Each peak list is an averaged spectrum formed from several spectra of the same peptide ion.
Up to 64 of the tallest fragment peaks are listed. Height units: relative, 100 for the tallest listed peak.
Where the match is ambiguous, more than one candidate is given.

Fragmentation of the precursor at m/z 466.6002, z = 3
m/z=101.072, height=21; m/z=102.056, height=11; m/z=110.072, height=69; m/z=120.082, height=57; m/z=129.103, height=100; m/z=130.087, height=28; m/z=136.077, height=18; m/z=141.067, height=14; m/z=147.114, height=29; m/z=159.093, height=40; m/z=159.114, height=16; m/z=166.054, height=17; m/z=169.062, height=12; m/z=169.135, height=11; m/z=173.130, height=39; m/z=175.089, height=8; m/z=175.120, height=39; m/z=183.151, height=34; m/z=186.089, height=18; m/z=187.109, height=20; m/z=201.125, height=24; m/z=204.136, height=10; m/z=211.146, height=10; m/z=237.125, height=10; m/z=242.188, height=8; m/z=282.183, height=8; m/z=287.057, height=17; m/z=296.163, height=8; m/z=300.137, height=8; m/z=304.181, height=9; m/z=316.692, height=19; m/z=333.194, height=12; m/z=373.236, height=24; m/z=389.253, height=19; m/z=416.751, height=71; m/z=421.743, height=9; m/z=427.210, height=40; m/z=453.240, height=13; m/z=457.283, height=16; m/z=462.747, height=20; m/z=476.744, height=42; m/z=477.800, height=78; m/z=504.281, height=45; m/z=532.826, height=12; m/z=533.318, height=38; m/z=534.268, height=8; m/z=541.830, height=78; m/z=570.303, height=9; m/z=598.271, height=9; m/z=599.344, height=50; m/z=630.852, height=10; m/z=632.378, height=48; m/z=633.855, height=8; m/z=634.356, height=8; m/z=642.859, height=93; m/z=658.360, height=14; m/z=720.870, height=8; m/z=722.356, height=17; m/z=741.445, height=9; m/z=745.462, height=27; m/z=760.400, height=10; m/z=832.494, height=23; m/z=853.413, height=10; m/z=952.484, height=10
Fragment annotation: 101.072 = Q immonium, 173.130 = a2, 175.120 = y1, 201.125 = b2, 477.800 = y8++, 532.826 = y9-H2O++, 533.318 = y9-NH3++, 541.830 = y9++, 599.344 = y10++, 633.855 = y11-H2O++, 634.356 = y11-H2O++ iso1, 642.859 = y11++, 741.445 = y6-NH3
Sequence: LSDQPVLSVQRR, probability 90%
Elemental formula: C59H104N20O19; Order taken from the database: P5-R11

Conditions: The sample was taken from Escherichia coli. Dissociation method: HCD.